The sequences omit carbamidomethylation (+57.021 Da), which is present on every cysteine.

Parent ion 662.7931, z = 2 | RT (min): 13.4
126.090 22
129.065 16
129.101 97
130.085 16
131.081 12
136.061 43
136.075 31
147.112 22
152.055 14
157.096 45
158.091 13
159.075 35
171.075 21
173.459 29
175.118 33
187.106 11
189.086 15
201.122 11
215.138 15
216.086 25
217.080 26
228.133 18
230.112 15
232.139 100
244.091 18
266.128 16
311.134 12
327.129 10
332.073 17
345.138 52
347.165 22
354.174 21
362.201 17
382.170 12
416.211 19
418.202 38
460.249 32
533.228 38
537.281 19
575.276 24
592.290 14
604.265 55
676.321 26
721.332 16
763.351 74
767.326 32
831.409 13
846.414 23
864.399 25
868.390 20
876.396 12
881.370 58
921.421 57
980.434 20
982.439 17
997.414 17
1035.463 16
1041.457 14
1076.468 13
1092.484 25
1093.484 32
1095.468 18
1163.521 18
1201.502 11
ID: TGADVNYAN(deam)GEGR - 99%
Modified residues: deamidation on N9
Molecular formula: C53H81N17O23
Monoisotopic mass: 1323.5691 Da
Mass error: +1.9 ppm
Matched intensity: 34%
Bond coverage: 10 of 12
Fragment assignments:
m/z 131.081: a2
m/z 136.075: imm(Y)
m/z 158.091: y1-NH3
m/z 159.075: b2
m/z 175.118: y1
m/z 230.112: b3
m/z 232.139: y2
m/z 244.091: GAD internal
m/z 327.129: b4-H2O
m/z 345.138: b4
m/z 418.202: y4
m/z 533.228: y5
m/z 604.265: y6
m/z 767.326: y7
m/z 881.370: y8
m/z 980.434: y9
m/z 1095.468: y10

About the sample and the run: Conditions of this sample: organism: mouse gut microbiome with Escherichia coli spike-in; material: feces peptides spiked with E. coli peptides; treatment: 13C-labeled E. coli peptide spike-in; dose: 50 atom% 13C. Digestion protease: trypsin. For these measurements the instrument was Orbitrap Fusion and fragmentation was done by HCD.